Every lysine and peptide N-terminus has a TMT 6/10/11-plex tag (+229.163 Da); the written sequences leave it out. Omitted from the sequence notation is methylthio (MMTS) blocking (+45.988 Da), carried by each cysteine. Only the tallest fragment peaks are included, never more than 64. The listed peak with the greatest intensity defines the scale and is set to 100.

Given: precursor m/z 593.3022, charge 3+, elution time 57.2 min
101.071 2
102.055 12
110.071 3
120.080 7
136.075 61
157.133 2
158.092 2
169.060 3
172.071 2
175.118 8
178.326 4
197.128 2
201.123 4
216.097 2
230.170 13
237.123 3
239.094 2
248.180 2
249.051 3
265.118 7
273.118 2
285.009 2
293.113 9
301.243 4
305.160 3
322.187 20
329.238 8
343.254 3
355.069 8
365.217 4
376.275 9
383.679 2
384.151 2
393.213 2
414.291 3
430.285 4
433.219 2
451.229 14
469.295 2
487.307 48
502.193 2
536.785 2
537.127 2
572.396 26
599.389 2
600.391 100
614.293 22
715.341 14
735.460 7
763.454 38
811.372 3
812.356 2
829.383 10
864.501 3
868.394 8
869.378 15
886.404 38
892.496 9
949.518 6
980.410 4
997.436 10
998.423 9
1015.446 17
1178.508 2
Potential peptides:
- VTGLYEGNTYEFR (0.99)
Elemental formula: C78[13C]4H121N18[15N]O25 | Mass error: -2.1 ppm | Explained intensity: 88% | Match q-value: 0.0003 | From protein: Titin (Ttn, A2ASS6) | Protein's organism: Mus musculus | Neutral mass: 1776.885 Da | Residues the ladder does not order: none
Ions assigned: 102.055 immonium E, 120.080 immonium F, 136.075 immonium Y, 158.092 y1-NH3, 172.071 internal-GN, 175.118 y1, 216.097 internal-NT, 230.170 whole tag, 237.123 internal-TY-CO, 265.118 internal-TY, 273.118 internal-GNT, 293.113 internal-YE, 301.243 a1, 305.160 y2-NH3, 322.187 y2, 329.238 b1, 430.285 b2, 433.219 y3-H2O, 451.229 y3, 469.295 b3-H2O, 487.307 b3, 572.396 a4, 600.391 b4, 614.293 y4, 715.341 y5, 735.460 a5, 763.454 b5, 811.372 y6-H2O, 812.356 y6-NH3, 829.383 y6, 864.501 a6, 868.394 y7-H2O, 869.378 y7-NH3, 886.404 y7, 892.496 b6, 949.518 b7, 997.436 y8-H2O, 998.423 y8-NH3, 1015.446 y8, 1178.508 y9

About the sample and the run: organism=Mus musculus. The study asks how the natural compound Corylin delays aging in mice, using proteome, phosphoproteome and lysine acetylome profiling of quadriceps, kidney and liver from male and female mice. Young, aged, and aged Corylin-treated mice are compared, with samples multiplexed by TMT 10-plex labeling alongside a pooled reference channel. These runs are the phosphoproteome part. Sample conditions: strain: C57BL/6J; material: quadriceps muscle; extract: TiO2 phosphopeptide enrichment (acetyl-lysine flow-through); sex: female; mixed groups: young, aged, aged + Corylin, pooled reference. Protease: trypsin. Instrument | Orbitrap Fusion Lumos.